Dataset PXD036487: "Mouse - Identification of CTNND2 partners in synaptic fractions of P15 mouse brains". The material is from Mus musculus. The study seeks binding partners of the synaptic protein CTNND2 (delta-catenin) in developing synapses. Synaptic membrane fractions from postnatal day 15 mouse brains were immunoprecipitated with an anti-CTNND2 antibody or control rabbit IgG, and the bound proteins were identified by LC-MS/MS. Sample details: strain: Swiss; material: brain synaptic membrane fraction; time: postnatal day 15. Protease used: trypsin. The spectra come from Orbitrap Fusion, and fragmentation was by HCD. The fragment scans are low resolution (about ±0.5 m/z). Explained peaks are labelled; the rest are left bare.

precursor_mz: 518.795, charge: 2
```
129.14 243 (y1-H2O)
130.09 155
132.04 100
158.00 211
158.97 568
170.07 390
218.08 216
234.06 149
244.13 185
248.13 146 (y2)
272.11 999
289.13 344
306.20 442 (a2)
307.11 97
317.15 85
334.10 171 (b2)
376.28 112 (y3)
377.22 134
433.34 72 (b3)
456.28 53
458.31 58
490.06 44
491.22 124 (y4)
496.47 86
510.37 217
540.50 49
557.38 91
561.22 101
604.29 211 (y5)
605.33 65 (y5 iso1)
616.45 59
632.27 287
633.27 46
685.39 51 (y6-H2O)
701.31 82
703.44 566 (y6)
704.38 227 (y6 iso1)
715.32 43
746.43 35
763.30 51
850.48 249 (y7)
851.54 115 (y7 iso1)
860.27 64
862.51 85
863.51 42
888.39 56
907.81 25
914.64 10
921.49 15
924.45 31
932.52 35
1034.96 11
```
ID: WFVLDKTK
Certainty: 0.99
Modifications: none
Elemental formula: C51H77N11O12
Monoisotopic mass: 1035.5753 Da
From protein: Myotubularin-related protein 5 (Sbf1, Q6ZPE2)
Residues: 1782-1789
Taxon: Mus musculus
Observed mass: 1035.575 Da